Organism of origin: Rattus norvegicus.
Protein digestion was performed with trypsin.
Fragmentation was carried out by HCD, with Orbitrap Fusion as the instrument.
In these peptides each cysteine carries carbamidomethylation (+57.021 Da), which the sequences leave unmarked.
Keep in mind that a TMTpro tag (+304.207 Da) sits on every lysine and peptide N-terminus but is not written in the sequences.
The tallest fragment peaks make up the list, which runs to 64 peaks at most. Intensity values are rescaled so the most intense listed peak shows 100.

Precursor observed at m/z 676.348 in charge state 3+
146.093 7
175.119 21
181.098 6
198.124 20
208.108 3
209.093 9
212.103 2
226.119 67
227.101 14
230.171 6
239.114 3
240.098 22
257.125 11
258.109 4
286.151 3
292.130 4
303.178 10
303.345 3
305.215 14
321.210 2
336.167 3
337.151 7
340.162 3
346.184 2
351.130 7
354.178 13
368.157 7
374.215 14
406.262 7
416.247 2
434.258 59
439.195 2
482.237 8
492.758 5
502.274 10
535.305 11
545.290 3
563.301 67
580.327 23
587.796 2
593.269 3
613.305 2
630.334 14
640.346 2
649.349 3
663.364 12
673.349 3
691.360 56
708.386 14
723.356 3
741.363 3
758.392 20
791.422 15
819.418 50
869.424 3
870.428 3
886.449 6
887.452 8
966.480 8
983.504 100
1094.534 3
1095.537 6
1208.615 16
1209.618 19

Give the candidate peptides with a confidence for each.
EEQQPQPQQQQAQR 0.99

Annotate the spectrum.
- 175.119: y1
- 303.178: y2
- 374.215: y3
- 502.274: y4
- 630.334: y5
- 758.392: y6
- 886.449: y7
- 983.504: y8
- 1208.615: y10
- 434.258: b1
- 563.301: b2
- 691.360: b3
- 819.418: b4
- 286.151: y2-NH3
- 613.305: y5-NH3
- 741.363: y6-NH3
- 869.424: y7-NH3
- 966.480: y8-NH3
- 1094.534: y9-NH3
- 545.290: b2-H2O
- 673.349: b3-H2O
- 406.262: a1
- 535.305: a2
- 663.364: a3
- 791.422: a4
- 198.124: internal QP-CO
- 226.119: internal QP
- 240.098: internal EQ-H2O
- 257.125: internal QQ
- 258.109: internal EQ
- 354.178: internal QQP
- 482.237: internal QQPQ
- 305.215: cleaved tag
- 870.428: y7-NH3 M+1
- 1209.618: y10 M+1

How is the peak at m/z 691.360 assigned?
At m/z 691.360: b3, corresponding to the first 3 residues (EEQ), charge 1+.

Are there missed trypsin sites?
The peptide contains none.

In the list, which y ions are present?
y1, y2, y3, y4, y5, y6, y7, y8 and y10.

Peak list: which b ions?
b1, b2, b3 and b4.